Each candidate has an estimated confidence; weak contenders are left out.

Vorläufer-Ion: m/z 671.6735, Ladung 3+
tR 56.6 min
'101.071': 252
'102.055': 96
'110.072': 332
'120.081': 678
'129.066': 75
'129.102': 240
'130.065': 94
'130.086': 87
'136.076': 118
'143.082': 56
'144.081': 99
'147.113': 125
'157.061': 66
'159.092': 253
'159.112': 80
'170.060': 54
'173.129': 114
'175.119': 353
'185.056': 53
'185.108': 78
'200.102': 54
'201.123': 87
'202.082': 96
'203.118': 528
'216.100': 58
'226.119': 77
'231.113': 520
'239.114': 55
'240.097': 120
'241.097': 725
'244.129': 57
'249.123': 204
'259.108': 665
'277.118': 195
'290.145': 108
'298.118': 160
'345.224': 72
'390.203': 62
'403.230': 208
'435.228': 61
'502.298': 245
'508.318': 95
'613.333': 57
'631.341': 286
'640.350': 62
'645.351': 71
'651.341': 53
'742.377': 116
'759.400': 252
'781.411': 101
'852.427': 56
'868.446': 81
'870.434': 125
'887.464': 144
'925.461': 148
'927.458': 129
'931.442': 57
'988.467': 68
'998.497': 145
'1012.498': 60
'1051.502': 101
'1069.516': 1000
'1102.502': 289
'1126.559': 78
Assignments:
mz,ion
175.12,y1 +R
290.15,y2 +D
403.23,y3 +L
502.30,y4 +V
631.34,y5 +E
759.40,y6 +Q
887.46,y7 +Q
277.12,b2 +FE
390.20,b3 +L
640.35,b5 +LH
927.46,b8 +GTE
998.50,b9 +A
1126.56,b10 +Q
613.33,y5-18
742.38,y6-17
870.43,y7-17
435.23,y7-18^2
259.11,b2-18
249.12,a2
200.10,internal-AQ
101.07,imm(Q)
102.06,imm(E)
110.07,imm(H)
120.08,imm(F)
Peptide call: FELLHGTEAQQQEVLDR (very strong)
Calculated monoisotopic mass: 2011.9963 Da | Intensity explained: 44% | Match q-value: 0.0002 | Order not shown by the fragments: F1-E2, L4-H5, G6-E8

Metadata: Sample species: Drosophila melanogaster. The digest was prepared with trypsin. Tandem mass spectra were obtained on Q Exactive by means of HCD fragmentation.